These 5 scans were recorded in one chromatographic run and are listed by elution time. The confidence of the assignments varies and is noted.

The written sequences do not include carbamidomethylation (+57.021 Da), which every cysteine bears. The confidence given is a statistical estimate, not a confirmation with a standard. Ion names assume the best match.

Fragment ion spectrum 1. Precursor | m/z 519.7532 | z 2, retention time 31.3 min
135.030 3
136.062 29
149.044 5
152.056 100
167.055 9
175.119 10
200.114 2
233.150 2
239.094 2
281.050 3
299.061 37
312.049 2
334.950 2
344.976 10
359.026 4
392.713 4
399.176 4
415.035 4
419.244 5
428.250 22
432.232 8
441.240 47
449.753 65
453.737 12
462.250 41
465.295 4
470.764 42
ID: no reliable match

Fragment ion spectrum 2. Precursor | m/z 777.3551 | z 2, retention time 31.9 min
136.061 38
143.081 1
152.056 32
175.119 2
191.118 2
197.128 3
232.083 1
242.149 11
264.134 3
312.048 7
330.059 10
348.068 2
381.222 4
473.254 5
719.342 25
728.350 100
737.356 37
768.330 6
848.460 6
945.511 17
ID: unknown

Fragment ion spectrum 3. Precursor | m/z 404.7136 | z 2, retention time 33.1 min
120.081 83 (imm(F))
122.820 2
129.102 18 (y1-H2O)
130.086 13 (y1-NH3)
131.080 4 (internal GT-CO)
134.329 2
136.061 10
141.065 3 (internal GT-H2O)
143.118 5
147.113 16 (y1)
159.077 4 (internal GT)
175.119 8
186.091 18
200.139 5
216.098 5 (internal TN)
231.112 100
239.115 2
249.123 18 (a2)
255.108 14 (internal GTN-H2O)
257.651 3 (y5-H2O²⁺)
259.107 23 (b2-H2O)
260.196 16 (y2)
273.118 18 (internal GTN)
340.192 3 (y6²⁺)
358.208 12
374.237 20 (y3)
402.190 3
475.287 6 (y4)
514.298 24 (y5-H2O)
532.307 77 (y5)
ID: EFGTNIK, confident, 98%
Formula: C36H57N9O12; Mass error: -0.0 ppm; Share of listed intensity explained: 69%; Stretches of unproven order: none

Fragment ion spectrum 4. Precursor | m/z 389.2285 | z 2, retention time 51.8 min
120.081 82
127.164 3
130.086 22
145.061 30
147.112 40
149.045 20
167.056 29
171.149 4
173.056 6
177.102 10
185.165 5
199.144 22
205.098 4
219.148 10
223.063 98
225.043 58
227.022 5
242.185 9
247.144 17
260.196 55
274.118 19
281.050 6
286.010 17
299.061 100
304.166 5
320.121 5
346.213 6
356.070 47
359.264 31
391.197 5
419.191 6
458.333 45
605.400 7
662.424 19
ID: none found

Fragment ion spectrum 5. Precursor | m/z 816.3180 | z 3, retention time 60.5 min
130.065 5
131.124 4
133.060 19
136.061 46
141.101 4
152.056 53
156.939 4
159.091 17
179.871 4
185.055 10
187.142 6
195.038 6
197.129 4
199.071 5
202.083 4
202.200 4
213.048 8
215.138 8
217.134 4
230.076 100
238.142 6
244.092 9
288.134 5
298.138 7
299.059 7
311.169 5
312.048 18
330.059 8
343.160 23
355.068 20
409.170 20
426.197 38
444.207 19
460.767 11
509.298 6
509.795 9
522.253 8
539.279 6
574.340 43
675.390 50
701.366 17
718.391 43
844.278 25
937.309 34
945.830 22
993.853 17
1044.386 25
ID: not identified

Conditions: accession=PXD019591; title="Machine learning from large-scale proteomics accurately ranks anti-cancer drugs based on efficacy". The analysed material came from Homo sapiens. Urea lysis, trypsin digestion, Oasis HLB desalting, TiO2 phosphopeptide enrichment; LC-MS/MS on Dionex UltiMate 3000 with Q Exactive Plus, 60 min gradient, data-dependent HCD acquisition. The digesting enzyme was trypsin. The spectra were recorded on Q Exactive Plus.